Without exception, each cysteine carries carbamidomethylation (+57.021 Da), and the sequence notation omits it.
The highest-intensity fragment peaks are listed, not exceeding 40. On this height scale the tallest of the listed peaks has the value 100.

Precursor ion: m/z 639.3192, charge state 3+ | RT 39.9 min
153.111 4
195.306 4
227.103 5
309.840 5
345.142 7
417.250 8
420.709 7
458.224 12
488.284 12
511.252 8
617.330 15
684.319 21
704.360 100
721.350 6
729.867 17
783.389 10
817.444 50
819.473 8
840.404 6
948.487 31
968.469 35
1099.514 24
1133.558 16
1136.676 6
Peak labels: {"y3": 417.25, "y4": 488.28, "y5": 617.33, "y6": 704.36, "y7": 817.44, "y8": 948.49, "y10": 1133.56, "y13 2+": 729.87, "b5": 458.22, "b7": 684.32, "b8": 783.39, "b9": 840.40, "b10": 968.47, "b11": 1099.51, "y13-NH3 2+": 721.35, "int(PE)": 227.10, "int(SAAD)": 345.14, "int(PEVGQ)": 511.25}
Candidate: ISAADPEVGQMISEAIER
Match confidence: 99%
Modified residues: none
Chemical formula: C80H134N22O30S
Theoretical neutral mass: 1914.9357 Da
Share of listed intensity explained: 92%
Bond coverage: 10 of 17
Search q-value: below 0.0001
Taxon: Ferrimicrobium acidiphilum
Measured neutral mass: 1914.936 Da
Peptide ends: one end was not made by the enzyme

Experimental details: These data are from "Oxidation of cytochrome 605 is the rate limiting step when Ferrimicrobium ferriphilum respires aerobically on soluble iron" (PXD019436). Organism(s): Ferrimicrobium acidiphilum DSM 19497. Sample conditions: strain: DSM 19497; material: cells. Proteolysis: trypsin. The instrument was Orbitrap Fusion, and the fragmentation method was HCD.